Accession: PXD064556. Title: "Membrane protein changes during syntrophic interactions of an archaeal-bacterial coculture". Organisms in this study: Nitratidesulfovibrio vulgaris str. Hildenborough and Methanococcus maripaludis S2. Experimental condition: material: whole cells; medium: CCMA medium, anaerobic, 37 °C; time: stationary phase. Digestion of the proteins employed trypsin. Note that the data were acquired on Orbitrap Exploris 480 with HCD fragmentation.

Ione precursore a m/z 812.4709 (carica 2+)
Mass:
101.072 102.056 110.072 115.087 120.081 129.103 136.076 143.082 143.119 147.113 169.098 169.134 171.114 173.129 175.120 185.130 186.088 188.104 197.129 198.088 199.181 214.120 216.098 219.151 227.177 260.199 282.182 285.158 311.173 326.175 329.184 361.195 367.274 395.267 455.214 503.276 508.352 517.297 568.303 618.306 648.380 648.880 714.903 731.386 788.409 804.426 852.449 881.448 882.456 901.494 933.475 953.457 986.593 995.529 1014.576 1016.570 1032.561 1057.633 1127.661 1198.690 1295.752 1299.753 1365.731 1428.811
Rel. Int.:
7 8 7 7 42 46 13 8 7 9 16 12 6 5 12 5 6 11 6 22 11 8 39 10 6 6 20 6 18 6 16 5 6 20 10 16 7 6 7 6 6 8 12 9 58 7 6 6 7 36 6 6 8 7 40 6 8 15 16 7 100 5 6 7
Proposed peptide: NTLPAILLGLDAAWR, 99%
Chemical formula: C75H122N20O20; Precursor mass error: +7.9 ppm; Matched intensity: 62%; Order taken from the database: N1-T2
Peak labels:
115.087  int(AA-CO)
143.082  int(AA)
143.119  int(LG-CO)
169.098  int(PA)
171.114  int(LG)
175.120  y1
185.130  int(AI)
188.104  a2
198.088  b2-H2O
199.181  int(IL-CO)
216.098  b2
227.177  int(IL)
282.182  int(LPA)
311.173  b3-H2O
329.184  b3
361.195  y2
395.267  int(LPAI)
503.276  y4
508.352  int(PAILL)
618.306  y5
648.380  y12++
648.880  y12++ isotope
731.386  y6
788.409  y7
901.494  y8
1014.576  y9
1127.661  y10
1198.690  y11
1295.752  y12